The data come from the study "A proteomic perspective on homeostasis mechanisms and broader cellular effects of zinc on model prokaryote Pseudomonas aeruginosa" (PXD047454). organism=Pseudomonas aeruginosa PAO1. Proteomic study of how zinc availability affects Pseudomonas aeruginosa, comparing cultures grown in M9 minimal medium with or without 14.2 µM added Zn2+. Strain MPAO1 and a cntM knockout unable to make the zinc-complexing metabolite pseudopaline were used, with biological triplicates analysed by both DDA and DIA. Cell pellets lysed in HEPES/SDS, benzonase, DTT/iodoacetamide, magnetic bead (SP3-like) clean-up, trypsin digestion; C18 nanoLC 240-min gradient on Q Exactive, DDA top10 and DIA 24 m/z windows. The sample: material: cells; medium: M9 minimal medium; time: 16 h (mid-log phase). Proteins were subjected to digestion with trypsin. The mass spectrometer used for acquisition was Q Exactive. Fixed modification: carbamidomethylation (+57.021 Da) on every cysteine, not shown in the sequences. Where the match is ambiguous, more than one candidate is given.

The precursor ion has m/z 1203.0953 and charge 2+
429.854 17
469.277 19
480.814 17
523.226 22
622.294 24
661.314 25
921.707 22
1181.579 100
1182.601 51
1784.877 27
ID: AGQHEVFIDNLPGLPDNLQGDR
Confidence: 0.60
Observed mass: 2404.176 Da
Annotation:
429.854 17 ?
469.277 19 ?
480.814 17 ?
523.226 22 b5
622.294 24 b6
661.314 25 ?
921.707 22 ?
1181.579 100 y11
1182.601 51 ?
1784.877 27 ?